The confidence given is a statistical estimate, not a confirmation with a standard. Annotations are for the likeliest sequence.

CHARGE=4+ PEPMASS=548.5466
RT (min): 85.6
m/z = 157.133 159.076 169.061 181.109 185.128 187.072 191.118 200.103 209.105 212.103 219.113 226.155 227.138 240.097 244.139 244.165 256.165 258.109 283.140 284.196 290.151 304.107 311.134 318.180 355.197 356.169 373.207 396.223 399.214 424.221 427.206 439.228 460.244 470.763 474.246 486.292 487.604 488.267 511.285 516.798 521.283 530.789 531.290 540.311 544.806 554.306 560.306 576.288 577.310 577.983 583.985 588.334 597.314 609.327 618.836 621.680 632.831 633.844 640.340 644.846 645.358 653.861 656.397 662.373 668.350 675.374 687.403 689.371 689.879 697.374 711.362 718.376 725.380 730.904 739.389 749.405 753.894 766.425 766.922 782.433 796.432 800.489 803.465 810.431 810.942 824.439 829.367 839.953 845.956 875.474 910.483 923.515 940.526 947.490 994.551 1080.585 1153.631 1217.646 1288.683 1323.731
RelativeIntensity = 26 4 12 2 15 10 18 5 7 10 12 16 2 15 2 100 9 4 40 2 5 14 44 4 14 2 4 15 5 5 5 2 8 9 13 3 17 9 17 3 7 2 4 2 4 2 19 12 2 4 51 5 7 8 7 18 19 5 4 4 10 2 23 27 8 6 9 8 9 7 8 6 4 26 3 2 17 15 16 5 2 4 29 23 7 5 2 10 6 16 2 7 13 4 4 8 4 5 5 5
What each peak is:
* 244.165 = y2 +PK
* 373.207 = y3 +E
* 486.292 = y4 +I
* 656.397 = y6 +GL
* 803.465 = y7 +F
* 940.526 = y8 +H
* 470.763 = y8 2+
* 1153.631 = y10 +NV
* 1323.731 = y12 +GL
* 662.373 = y12 2+
* 730.904 = y13 2+ +H
* 487.604 = y13 3+
* 766.425 = y14 2+ +A
* 511.285 = y14 3+
* 839.953 = y15 2+ +F
* 560.306 = y15 3+
* 875.474 = y16 2+ +A
* 583.985 = y16 3+
* 621.680 = y17 3+ +I
* 645.358 = y18 3+ +A
* 187.072 = b2 +EG
* 258.109 = b3 +A
* 226.155 = y2-H2O
* 227.138 = y2-NH3
* 355.197 = y3-H2O
* 653.861 = y12-NH3 2+
* 169.061 = b2-H2O
* 240.097 = b3-H2O
* 311.134 = b4-H2O
* 424.221 = b5-H2O
* 159.076 = a2
* 157.133 = internal-AI-CO
* 181.109 = internal-AH-CO
* 185.128 = internal-AI
* 191.118 = internal-AF-CO
* 200.103 = internal-GAA
* 209.105 = internal-AH
* 219.113 = internal-AF
* 256.165 = internal-AAI
* 284.196 = internal-GLI
* 290.151 = internal-AFA
* 318.180 = internal-FGL
* 356.169 = internal-FAH
* 427.206 = internal-AFAH
* 766.922 = y14 2+ iso1
Peptide call: EGAAIAFAHGLNVHFGLIEPK (prob. 99%)
Mods: none
Elemental formula: C102H155N27O27
Monoisotopic mass: 2190.1586 Da
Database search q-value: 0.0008
Organism: Paracoccus denitrificans
Neutral mass: 2190.157 Da
Residues whose order the peaks leave open: E1-G2, G10-L11, N12-V13, G16-L17, P20-K21

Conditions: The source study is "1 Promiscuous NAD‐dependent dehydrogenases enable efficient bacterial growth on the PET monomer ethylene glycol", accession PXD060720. The sample material stems from Paracoccus denitrificans SD1. The sample: material: cells. The enzyme used for digestion was trypsin. MS2 spectra: HCD, acquired on Orbitrap Exploris 480.